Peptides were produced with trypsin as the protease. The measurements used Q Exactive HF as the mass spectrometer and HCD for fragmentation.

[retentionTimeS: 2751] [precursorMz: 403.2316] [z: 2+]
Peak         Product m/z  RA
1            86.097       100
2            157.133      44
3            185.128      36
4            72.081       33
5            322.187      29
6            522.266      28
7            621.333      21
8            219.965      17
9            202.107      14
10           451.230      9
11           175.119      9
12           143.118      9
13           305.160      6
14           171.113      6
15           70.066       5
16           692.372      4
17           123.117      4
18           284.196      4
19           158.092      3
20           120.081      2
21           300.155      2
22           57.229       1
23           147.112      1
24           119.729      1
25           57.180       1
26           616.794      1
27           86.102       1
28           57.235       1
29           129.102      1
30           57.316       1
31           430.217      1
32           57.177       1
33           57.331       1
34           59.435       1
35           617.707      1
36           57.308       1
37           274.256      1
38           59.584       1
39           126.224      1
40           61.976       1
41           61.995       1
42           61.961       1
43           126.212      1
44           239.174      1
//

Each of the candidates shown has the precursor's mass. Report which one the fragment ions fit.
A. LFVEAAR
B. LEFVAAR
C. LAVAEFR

C, namely LAVAEFR.

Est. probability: 99%
Fragment matches:
mz,ion
72.08,imm(V)
86.10,imm(L/I)
120.08,imm(F)
143.12,internal AV-CO
157.13,a2+
158.09,y1-NH3+
171.11,internal AV
175.12,y1+
185.13,b2+
284.20,b3+
300.16,internal VAE
305.16,y2-NH3+
322.19,y2+
451.23,y3+
522.27,y4+
621.33,y5+
692.37,y6+